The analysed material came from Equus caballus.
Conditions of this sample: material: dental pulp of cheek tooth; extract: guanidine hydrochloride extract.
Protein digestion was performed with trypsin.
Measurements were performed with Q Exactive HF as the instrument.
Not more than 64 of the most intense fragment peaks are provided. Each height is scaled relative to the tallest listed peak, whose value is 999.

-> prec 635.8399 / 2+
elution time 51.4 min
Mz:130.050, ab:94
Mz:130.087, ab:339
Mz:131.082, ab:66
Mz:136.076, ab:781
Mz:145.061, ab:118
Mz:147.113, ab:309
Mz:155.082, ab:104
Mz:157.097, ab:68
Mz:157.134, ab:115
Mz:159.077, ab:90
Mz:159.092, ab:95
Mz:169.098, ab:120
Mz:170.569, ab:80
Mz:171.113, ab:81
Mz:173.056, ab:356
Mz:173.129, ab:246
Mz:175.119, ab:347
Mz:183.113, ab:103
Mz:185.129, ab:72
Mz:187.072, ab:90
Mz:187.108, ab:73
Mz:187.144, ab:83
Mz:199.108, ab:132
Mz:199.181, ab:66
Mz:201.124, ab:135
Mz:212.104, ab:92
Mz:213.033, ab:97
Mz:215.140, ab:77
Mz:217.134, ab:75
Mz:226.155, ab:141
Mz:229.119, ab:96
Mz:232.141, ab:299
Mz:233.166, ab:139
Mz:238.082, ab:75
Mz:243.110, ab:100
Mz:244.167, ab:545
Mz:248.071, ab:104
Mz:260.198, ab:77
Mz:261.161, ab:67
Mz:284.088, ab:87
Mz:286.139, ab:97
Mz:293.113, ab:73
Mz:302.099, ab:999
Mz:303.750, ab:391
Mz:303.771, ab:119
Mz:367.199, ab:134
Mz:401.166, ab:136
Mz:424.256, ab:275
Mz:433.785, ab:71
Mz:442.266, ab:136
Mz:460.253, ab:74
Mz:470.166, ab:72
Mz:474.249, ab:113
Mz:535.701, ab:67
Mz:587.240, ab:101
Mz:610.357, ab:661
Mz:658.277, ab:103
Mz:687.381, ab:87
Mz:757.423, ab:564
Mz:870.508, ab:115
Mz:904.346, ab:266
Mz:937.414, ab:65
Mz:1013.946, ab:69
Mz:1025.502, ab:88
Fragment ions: b3 302.099, y6 610.357, y7 757.423, y2 244.167, b2 173.056, y1-17 130.087, y1 147.113, y4-18 424.256, y2-18 226.155, int(IF-28) 233.166, y4 442.266, b4 401.166, int(EV-28) 201.124, int(PAPT) 367.199, int(PT) 199.108, int(PA) 169.098, a2 145.061, y8 870.508, int(GEV) 286.139, int(EV) 229.119, int(GE) 187.072, int(GE-28) 159.077, b3-18 284.088, int(PT-28) 171.113, int(IF) 261.161
Likeliest peptide: DGEVIFPAPTPK, probability 99%
Theoretical neutral mass: 1269.6605 Da; Error: +3.7 ppm; From protein: NAD(P) transhydrogenase, mitochondrial (NNT, A0A3Q2HMT7); Residues: 433-444; Organism: Equus caballus; Measured neutral mass: 1269.665 Da; Residues whose order the peaks leave open: D1-G2, P7-A8, P9-T10